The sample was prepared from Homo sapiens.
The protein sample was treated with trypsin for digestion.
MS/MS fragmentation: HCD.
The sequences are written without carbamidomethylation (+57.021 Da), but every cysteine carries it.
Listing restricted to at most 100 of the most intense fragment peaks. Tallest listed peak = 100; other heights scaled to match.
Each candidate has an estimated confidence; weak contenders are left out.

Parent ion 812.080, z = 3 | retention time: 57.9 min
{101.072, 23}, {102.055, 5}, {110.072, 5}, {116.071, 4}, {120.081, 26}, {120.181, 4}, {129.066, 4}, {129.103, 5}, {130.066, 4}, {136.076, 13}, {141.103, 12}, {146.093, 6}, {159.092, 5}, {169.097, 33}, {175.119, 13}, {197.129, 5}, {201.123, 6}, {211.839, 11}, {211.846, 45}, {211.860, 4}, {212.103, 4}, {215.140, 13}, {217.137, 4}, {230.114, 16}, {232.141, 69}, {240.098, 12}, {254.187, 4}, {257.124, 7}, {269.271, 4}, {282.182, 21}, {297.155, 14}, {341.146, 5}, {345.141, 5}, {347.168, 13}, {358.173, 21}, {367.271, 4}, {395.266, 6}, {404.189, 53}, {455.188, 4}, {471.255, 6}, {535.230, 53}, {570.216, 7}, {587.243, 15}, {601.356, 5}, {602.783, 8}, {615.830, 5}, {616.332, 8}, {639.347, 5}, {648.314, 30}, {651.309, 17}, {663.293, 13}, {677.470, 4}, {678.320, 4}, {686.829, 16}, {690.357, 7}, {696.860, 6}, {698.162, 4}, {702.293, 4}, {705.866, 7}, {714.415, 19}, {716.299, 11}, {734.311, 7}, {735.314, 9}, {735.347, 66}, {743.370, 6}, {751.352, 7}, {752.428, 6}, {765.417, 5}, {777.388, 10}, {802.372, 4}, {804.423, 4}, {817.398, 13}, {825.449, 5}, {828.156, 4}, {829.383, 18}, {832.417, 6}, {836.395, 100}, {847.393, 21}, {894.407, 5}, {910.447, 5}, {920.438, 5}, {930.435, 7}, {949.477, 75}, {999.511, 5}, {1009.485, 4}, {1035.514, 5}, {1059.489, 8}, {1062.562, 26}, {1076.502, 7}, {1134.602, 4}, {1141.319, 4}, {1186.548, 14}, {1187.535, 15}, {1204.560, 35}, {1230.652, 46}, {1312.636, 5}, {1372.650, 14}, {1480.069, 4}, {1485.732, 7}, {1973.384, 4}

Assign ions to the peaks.
175.119,y1 +R
232.141,y2 +G
347.168,y3 +N(deam)
404.189,y4 +G
535.230,y5 +M
648.314,y6 +I
735.347,y7 +S
836.395,y8 +T
949.477,y9 +I
1062.562,y10 +I
1230.652,y12 +PA
615.830,y12++
345.141,b4
587.243,b6 +NQ
734.311,b7 +F
847.393,b8 +L
1076.502,b10 +TQ
1204.560,b11 +Q
1372.650,b13 +PA
1485.732,b14 +I
570.216,b6-NH3
716.299,b7-H2O
829.383,b8-H2O
930.435,b9-H2O
1186.548,b11-H2O
1187.535,b11-NH3
141.103,int PA-CO
169.097,int PA
197.129,int LT-H2O
201.123,int SI
212.103,int TQ-H2O
215.140,int LT
230.114,int TQ
257.124,int QQ
282.182,int PAI
297.155,int QPA
358.173,int TQQ
395.266,int PAII
471.255,int LTQQ
101.072,imm. Q
102.055,imm. E
120.081,imm. F
616.332,y12++ M+1

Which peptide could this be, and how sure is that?
GTGENQFLTQQPAIITSIMGN(deam)GR - very likely

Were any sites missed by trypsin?
No.

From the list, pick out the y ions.
y1, y2, y3, y4, y5, y6, y7, y8, y9, y10 and y12.

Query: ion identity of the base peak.
That peak, m/z 836.395, is y8: the last 8 residues (TSIMGNGR), charge 1+.